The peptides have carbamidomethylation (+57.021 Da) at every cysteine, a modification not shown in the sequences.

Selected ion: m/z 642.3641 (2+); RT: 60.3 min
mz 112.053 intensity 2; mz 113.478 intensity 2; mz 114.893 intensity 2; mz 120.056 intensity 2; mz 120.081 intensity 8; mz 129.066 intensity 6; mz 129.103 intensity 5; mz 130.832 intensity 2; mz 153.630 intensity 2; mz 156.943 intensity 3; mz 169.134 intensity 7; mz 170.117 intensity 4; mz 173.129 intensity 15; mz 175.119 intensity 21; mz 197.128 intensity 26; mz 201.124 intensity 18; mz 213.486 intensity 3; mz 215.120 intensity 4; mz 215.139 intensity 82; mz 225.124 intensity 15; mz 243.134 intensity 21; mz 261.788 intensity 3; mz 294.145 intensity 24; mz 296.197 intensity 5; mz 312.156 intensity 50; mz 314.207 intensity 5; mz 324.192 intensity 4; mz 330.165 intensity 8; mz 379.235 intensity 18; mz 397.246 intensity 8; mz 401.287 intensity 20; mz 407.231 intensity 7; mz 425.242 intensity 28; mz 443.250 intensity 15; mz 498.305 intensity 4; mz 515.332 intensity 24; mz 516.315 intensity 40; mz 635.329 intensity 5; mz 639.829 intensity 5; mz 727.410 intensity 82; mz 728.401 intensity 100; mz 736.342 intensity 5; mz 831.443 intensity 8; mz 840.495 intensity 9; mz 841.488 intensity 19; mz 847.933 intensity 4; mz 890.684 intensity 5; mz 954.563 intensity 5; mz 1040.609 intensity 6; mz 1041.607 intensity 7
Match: EISLLPDN(deam)LLR (near certain)
PTMs: deamidation on N8; Chemical formula: C57H98N14O19; Precursor mass error: +0.3 ppm; Backbone bonds with an ion: 7 of 10; Protein: [Pyruvate dehydrogenase (acetyl-transferring)] kinase isozyme 1, mitochondrial (PDK1, Q15118); Taxon: Homo sapiens; Observed mass: 1282.714 Da; Order not shown by the fragments: E1-I2, P6-D7
Fragment annotation: {"IS-28 internal": 173.129, "y1": 175.119, "IS internal": 201.124, "a2": 215.139, "b2-18": 225.124, "b2": 243.134, "ISL-18 internal": 296.197, "b3-18": 312.156, "ISL internal": 314.207, "b3": 330.165, "y3": 401.287, "b4-18": 425.242, "b4": 443.250, "y4-18": 498.305, "y4": 516.315, "y6": 728.401, "y7": 841.488, "y8": 954.563, "y9": 1041.607}

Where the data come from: The sample was prepared from Homo sapiens. Cleavage enzyme: trypsin. Spectra were acquired by HCD fragmentation.